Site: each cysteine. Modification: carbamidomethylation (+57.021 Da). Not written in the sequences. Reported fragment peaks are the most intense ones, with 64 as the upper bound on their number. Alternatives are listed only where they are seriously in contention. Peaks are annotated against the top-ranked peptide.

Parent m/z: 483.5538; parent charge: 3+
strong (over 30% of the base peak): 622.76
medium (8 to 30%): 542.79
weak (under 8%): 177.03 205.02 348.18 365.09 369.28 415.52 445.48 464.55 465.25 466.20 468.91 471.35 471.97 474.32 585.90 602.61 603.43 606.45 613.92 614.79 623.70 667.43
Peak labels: 177.03 a2, 205.02 b2, 365.09 b3, 464.55 y10^3, 542.79 y8^2, 613.92 y9-H2O^2, 622.76 y9^2
Best candidate: GFCFLEYEDHK[Label:2H(4)]
Confidence: 80%

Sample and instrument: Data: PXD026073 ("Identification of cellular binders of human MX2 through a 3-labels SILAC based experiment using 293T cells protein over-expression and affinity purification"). The material is from Homo sapiens. The proteins were cleaved with trypsin. The instrument used was LTQ Orbitrap Velos. Low-resolution MS/MS; allow 0.5 m/z on fragment masses.